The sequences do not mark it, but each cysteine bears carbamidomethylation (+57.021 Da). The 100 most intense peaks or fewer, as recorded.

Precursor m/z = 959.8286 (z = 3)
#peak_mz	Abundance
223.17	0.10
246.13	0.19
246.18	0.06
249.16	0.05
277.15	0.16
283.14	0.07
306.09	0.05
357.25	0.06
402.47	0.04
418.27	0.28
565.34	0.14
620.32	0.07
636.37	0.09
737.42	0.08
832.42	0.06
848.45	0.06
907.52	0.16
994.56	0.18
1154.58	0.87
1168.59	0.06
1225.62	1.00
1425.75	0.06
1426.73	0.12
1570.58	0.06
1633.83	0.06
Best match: YLVKLGDYDTAAAASLACSGLTAFTAVK
Probability correct: 0.90
PTMs: only the fixed ones
Mass error: +0.3 ppm
Share of listed intensity explained: 79%
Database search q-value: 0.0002
Protein: NAD-dependent alcohol dehydrogenase (adh2, A0A060HK42)
Organism: Nitrososphaera viennensis
Assigned peaks:
m/z 246.18: y_2
m/z 418.27: y_4
m/z 565.34: y_5
m/z 636.37: y_6
m/z 737.42: y_7
m/z 907.52: y_9
m/z 994.56: y_10
m/z 1154.58: y_11
m/z 1225.62: y_12
m/z 1425.75: y_14
m/z 277.15: b_2
m/z 1168.59: b_10
m/z 620.32: b_11²⁺
m/z 249.16: a_2

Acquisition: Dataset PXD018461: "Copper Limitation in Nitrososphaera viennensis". Species of origin: Nitrososphaera viennensis EN76. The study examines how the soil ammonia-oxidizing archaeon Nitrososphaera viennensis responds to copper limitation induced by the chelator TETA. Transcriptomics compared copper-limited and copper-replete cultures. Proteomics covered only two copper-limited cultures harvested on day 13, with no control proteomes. Sample details: strain: EN76; material: cells; treatment: copper limitation (TETA chelator); time: 13 days; extract: TRIzol protein extract. enzyme=trypsin. The instrument in this experiment was Q Exactive Plus. Peaks come from MaxQuant's processed lists, in which most multiply charged fragments are given as 1+.